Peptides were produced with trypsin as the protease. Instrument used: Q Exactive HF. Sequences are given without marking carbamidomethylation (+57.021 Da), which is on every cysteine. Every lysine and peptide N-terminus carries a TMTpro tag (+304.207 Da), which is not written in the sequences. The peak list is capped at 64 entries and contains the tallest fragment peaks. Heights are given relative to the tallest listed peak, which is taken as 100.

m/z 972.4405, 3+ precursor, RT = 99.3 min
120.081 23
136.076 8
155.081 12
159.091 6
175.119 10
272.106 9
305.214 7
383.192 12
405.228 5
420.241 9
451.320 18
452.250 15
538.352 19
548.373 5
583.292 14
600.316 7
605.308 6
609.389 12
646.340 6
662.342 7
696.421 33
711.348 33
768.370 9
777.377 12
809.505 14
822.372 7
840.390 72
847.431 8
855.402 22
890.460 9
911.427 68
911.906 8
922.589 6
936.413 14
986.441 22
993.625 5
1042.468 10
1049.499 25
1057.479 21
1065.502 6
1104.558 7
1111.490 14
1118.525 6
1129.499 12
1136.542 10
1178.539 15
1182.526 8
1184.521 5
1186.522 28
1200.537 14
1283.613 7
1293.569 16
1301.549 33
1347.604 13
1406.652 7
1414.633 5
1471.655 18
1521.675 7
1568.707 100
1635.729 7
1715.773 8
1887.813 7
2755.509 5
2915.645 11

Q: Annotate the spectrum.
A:
175.119 y1
405.228 y3
605.308 y5
768.370 y6
855.402 y7
986.441 y8
1057.479 y9
1186.522 y10
1301.549 y11
1414.633 y12
1471.655 y13
1568.707 y14
1715.773 y15
452.250 b1
583.292 b2
711.348 b3
840.390 b4
911.427 b5
1042.468 b6
1129.499 b7
1200.537 b8
1347.604 b9
822.372 b4-H2O
847.431 b5-CH4SO
1065.502 b7-CH4SO
1111.490 b7-H2O
1136.542 b8-CH4SO
1182.526 b8-H2O
1283.613 b9-CH4SO
155.081 internal-PG
383.192 internal-PGID
120.081 Imm-F
136.076 Imm-Y
305.214 whole tag

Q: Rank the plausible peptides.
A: M(ox)MQEAMSAFPGIDEAMSYAEVMR (prob. 0.90) / MM(ox)QEAMSAFPGIDEAMSYAEVMR (prob. 0.05)
Localization is not certain.

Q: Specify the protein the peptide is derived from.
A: ATPase Get3 (Get3, G3V9T7), residues 131 to 153.

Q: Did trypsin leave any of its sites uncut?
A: It has none.

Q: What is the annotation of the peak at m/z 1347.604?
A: Ion: b9. m/z: 1347.604. Corresponds to the first 9 residues (MMQEAMSAF), charge 1+.

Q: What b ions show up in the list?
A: b1, b2, b3, b4, b5, b6, b7, b8 and b9.